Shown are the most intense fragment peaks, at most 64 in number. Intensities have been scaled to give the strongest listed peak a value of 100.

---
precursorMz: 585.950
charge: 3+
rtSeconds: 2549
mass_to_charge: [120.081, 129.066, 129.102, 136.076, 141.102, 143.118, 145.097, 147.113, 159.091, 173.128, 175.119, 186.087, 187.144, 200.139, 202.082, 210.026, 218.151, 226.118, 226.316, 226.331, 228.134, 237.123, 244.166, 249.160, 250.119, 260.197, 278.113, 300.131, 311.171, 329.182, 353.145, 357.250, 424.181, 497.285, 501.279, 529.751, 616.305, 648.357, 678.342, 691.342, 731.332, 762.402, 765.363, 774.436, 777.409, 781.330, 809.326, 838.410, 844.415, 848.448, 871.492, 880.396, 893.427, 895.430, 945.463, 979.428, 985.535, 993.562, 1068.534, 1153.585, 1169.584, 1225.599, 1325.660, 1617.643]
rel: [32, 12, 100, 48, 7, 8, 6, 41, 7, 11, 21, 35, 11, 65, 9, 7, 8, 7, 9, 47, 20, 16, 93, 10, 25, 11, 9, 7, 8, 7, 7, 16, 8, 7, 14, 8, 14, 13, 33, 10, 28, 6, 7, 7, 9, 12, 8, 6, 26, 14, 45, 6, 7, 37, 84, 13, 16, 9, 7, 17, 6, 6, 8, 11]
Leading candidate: M[Oxidation]DENRFVAVTSSNAAK - probable
PTMs: oxidation on M1
Monoisotopic mass: 1754.8257 Da
Share of listed intensity explained: 29%
Backbone bonds with an ion: 7 of 15
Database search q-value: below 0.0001
Protein: Dihydropyrimidinase-related protein 5 (Dpysl5, Q9JHU0)
Organism: Rattus norvegicus
Neutral mass: 1754.828 Da
Residues whose order the peaks leave open: M1-F6, T10-N13
Labelled peaks:
  147.113 y1
  218.151 y2
  145.097 y3(2+)
  678.342 y7
  777.409 y8
  848.448 y9
  809.326 b6
  979.428 b8
  129.102 y1-18
  200.139 y2-18
  237.123 y5-17(2+)
  781.330 a6
  120.081 immonium F
Likely interfering peptide: NITLDDASAPR/2 at m/z 586.80, with y1 175.119, b2 228.134, b3 329.182, y5 501.279, y6 616.305, y7 731.332, y8 844.415, y9 945.463

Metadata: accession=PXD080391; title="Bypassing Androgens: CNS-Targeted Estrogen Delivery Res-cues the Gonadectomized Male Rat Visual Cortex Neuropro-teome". Sampled organism(s): Rattus norvegicus. Proteins were cut into peptides with trypsin. The mass spectrometer used for acquisition was Orbitrap Exploris 480.